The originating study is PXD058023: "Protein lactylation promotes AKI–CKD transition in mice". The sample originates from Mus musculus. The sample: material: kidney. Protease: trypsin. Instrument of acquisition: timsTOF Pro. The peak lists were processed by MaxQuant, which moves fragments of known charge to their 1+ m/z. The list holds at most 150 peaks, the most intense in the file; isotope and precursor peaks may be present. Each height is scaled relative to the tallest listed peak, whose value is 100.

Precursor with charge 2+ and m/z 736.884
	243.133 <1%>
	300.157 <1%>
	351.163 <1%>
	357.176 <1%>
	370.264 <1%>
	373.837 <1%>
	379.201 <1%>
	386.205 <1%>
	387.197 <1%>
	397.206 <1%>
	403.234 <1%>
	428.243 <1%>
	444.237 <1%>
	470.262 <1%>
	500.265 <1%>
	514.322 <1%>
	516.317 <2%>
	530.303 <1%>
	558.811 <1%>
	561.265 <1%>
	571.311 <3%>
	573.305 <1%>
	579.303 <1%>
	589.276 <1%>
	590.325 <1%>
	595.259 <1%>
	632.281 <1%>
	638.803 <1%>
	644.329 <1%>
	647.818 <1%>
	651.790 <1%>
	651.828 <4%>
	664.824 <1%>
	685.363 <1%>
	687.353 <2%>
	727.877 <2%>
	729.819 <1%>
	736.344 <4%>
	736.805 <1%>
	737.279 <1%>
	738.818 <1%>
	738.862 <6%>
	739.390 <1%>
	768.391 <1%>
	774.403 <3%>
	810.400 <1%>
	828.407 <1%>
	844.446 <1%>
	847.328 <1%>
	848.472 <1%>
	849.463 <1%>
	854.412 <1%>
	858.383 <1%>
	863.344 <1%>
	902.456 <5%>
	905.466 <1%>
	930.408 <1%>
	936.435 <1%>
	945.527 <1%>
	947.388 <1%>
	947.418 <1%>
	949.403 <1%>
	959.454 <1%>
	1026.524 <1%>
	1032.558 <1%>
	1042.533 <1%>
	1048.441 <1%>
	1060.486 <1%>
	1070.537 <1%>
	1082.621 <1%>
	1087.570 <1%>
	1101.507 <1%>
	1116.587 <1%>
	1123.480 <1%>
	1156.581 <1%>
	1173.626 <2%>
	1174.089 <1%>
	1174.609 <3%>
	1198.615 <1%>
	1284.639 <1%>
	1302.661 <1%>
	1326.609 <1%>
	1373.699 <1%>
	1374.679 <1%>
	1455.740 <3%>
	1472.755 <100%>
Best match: VAEGK(hib)QEEIQQK
How sure: fairly confident
Theoretical neutral mass: 1471.7518 Da
Intensity explained: 18%
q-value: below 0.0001
From protein: Sarcolemmal membrane-associated protein (Slmap, Q3URD3)
Taxon: Mus musculus
Order not shown by the fragments: Q11-K12
Peak assignments: 300.157 b3, 357.176 b4, 386.205 y3-NH3, 403.234 y3, 516.317 y4, 558.811 y8²⁺, 571.311 b5, 651.828 y10²⁺, 687.353 y11²⁺, 727.877 prec-H2O²⁺, 774.403 y6, 810.400 b7-H2O, 828.407 b7, 902.456 y7, 1070.537 b9, 1116.587 y8, 1156.581 y9-NH3, 1173.626 y9, 1198.615 b10, 1284.639 y10-H2O, 1302.661 y10, 1373.699 y11